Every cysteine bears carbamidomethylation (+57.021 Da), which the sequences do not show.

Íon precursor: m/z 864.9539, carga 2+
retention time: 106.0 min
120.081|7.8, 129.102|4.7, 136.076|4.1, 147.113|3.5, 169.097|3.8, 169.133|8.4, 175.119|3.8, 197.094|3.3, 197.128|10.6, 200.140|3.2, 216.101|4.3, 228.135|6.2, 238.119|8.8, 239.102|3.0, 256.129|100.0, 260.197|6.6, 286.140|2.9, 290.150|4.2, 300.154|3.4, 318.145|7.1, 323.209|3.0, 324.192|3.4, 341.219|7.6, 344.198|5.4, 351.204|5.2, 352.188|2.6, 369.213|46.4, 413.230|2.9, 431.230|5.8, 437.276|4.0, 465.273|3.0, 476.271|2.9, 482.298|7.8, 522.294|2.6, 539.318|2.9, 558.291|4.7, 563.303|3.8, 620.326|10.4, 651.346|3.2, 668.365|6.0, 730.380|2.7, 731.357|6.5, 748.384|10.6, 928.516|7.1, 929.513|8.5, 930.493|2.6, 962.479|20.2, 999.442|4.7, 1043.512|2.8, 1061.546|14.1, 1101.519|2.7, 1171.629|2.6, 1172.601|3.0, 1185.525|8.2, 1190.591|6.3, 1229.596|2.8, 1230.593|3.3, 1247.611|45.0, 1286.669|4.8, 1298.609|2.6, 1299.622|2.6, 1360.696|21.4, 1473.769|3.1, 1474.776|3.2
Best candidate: (+42.01)-VNIIGEVVDQGSTDLK [low]
Peak assignments: 129.102 y1-H2O; 147.113 y1; 228.135 a2; 238.119 b2-H2O; 239.102 b2-NH3; 256.129 b2; 260.197 y2; 286.140 int GEV; 300.154 int IGE; 341.219 a3; 351.204 b3-H2O; 352.188 b3-NH3; 369.213 b3; 465.273 b4-NH3; 476.271 y4; 482.298 b4; 522.294 b5-NH3; 539.318 b5; 563.303 y5; 620.326 y6; 668.365 b6; 730.380 y7-H2O; 731.357 y7-NH3; 748.384 y7; 962.479 y9; 1061.546 y10; 1190.591 y11; 1229.596 y12-H2O; 1230.593 y12-NH3; 1247.611 y12; 1360.696 y13; 1473.769 y14; 1474.776 y14 13C

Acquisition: This sample is of Mus musculus origin. The sample: strain: C57BL/6; material: jejunum enterocytes. Peptides were produced with trypsin as the protease. The fragments were produced by HCD.